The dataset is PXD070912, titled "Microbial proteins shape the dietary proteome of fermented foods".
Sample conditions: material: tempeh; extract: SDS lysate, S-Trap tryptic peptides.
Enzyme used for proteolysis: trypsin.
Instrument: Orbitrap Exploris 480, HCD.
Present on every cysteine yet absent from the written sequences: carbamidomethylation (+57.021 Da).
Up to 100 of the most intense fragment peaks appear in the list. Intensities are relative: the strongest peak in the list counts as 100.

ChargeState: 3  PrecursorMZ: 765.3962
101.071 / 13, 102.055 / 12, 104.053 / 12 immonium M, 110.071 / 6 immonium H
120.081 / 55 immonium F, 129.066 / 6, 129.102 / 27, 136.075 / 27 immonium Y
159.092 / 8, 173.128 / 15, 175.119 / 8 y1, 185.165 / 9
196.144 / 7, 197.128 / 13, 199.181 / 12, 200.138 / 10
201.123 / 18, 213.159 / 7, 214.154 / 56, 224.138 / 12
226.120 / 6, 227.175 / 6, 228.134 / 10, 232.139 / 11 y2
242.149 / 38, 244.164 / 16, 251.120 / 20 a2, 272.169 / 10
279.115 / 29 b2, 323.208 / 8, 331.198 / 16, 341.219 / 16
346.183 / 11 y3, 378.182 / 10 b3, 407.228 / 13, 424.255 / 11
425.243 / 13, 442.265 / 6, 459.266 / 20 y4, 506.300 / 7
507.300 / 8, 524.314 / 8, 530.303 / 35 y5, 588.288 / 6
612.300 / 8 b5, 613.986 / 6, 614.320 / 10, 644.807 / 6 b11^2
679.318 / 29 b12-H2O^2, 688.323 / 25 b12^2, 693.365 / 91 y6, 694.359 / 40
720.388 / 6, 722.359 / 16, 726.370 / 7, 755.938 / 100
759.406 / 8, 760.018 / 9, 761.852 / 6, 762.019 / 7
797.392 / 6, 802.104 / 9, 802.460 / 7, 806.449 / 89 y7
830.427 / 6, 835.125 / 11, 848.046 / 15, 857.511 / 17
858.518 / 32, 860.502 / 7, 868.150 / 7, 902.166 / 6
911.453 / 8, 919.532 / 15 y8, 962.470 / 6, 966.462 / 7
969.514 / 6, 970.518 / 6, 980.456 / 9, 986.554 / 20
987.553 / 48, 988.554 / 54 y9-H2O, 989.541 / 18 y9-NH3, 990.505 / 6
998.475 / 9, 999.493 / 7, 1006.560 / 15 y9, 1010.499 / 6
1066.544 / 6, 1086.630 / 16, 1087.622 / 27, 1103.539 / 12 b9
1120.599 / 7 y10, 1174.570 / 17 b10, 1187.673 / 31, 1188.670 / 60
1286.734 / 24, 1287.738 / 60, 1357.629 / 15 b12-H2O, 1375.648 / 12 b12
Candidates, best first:
1. MFVPHYTLNANSIIYALNGR	0.99
Mods: none; Formula: C105H160N28O28S; Error: -0.4 ppm; Bonds covered: 14 of 19; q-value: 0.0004; Measured neutral mass: 2293.167 Da; Termini: one end was not made by the enzyme